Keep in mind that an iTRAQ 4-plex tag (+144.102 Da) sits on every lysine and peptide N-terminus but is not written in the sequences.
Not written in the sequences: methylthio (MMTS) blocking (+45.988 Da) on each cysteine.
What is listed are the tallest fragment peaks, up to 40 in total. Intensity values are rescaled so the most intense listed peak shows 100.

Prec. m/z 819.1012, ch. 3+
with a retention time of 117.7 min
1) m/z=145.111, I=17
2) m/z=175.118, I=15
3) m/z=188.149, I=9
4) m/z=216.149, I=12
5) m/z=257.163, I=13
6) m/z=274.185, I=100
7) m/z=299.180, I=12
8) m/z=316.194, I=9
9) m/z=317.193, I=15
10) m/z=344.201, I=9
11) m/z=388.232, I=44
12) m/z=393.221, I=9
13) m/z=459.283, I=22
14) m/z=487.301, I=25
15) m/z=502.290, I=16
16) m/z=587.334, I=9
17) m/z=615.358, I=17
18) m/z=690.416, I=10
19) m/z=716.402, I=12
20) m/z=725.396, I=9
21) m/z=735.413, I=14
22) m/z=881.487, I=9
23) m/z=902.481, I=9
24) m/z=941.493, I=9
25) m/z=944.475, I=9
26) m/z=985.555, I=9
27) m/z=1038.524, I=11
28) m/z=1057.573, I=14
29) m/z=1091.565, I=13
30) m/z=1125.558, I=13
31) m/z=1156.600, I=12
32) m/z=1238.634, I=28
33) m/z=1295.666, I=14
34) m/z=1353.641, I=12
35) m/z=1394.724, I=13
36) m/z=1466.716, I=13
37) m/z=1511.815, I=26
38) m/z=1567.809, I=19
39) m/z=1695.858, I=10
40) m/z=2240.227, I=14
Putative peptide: ATAVQTLDISPVGRVEGDLDVR
Conf.: 0.90
PTMs: only the fixed ones
Theoretical neutral mass: 2454.3200 Da
Precursor mass error: -15.6 ppm
Intensity explained: 55%
Bonds covered: 10 of 21
From protein: Cytochrome-c3 hydrogenase (DN052_04135, A0A2W1K5N5)
Organism: Acidithiobacillus ferrooxidans
Measured neutral mass: 2454.282 Da
Stretches of unproven order: L7-D8, I9-D18, L19-D20
Fragment annotation: {"y1+ +R": 175.118, "y2+ +V": 274.185, "y4+ +LD": 502.290, "y14+": 1511.815, "y21+": 2240.227, "b1+ +A": 216.149, "b2+ +T": 317.193, "b3+ +A": 388.232, "b4+ +V": 487.301, "b5+ +Q": 615.358, "b6+ +T": 716.402, "b20++": 1091.565, "y2-NH3+": 257.163, "b2-H2O+": 299.180, "a1+": 188.149, "intact tag": 145.111}

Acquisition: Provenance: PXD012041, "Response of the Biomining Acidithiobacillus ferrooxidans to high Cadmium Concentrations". The sample under study is from Acidithiobacillus ferrooxidans ATCC 53993. Conditions of this sample: strain: ATCC 53993; material: cells; itraq mix: control (114), adapted to 100 mM CdSO4 (115), 60 min shock in 75 mM CdSO4 (116). The proteins had been digested by trypsin. Spectra were acquired on TripleTOF 5600.